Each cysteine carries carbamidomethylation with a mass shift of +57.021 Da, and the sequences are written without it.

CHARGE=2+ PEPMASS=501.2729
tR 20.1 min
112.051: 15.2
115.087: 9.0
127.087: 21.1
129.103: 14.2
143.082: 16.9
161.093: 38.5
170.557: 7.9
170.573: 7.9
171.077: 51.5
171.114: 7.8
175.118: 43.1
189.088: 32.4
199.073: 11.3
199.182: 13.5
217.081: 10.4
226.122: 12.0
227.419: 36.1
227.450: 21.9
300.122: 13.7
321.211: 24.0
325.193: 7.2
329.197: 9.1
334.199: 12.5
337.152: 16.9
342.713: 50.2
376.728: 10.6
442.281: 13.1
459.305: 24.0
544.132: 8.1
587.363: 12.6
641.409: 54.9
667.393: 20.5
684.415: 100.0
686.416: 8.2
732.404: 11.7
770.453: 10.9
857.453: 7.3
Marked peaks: 175.118 is y1 | 459.305 is y3 | 587.363 is y4 | 684.415 is y5 | 342.713 is y5++ | 189.088 is b2 | 329.197 is y2-NH3 | 442.281 is y3-NH3 | 667.393 is y5-NH3 | 334.199 is y5-NH3++ | 171.077 is b2-H2O | 300.122 is b3-H2O | 161.093 is a2 | 199.073 is internal SE-H2O | 217.081 is internal SE
Sequence: TSEPQLK[Carbamyl]R (prob. 90%)
Modified residues: carbamylation on K7
Molecular formula: C41H72N14O15
Monoisotopic mass: 1000.5302 Da
Matched intensity: 56%
Backbone bonds with an ion: 5 of 7
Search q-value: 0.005
Protein match: Uncharacterized protein C11orf98 (C11orf98, E9PRG8)
Residues: 97-104
Neutral mass: 1000.531 Da
Order not fixed by the main ion series: T1-S2, L6-K7

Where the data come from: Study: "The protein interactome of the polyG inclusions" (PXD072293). The biological source of the sample is Homo sapiens. Sample details: strain: HEK293T; material: cells; genotype: nuclear polyG-EGFP overexpression; treatment: transfection with polyG-EGFP plasmid; time: 48 hours post transfection; extract: purified sarcosyl-insoluble inclusion fraction. The proteins underwent trypsin digestion. Run on timsTOF Pro, fragmented with HCD.